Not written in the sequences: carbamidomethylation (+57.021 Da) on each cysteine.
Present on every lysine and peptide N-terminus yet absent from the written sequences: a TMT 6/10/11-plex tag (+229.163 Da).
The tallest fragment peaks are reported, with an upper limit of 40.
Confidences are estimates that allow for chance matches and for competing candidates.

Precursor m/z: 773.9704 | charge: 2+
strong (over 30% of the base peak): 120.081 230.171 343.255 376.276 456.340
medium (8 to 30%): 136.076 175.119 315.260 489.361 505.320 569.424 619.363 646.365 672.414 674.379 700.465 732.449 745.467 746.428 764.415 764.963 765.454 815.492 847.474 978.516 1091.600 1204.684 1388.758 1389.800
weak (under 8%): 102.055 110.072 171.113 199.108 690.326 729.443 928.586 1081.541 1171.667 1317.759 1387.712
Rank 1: ILLMDLNEK - 0.99
Molecular formula: C64[13C]8H125N13[15N]2O19S
Monoisotopic mass: 1545.9206 Da
Precursor mass error: +3.7 ppm
Share of listed intensity explained: 67%
Protein: Serum paraoxonase/arylesterase 1 (Pon1, P55159)
Position in protein: 85-93
Organism: Rattus norvegicus
Observed mass: 1545.926 Da
Order not shown by the fragments: none
Fragment assignments: cleaved tag = 230.171 | y1 = 376.276 | b1 = 343.255 | b2 = 456.340 | b5 = 815.492 | y4 = 732.449 | b3 = 569.424 | a1 = 315.260 | y8 = 1204.684 | y6 = 978.516 | y7 = 1091.600 | y5 = 847.474 | precursor-NH3²⁺ = 765.454 | y3 = 619.363 | y2 = 505.320 | b4 = 700.465 | precursor-H2O²⁺ = 764.963 | imm. E = 102.055 | b8 = 1171.667

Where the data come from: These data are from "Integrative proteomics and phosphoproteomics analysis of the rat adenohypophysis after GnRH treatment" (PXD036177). organism=Rattus norvegicus. The sample: material: adenohypophysis; multiplexed conditions: negative control and GnRH (gonadorelin) treated. The proteins underwent trypsin digestion. Fragmentation: HCD; instrument: Q Exactive HF.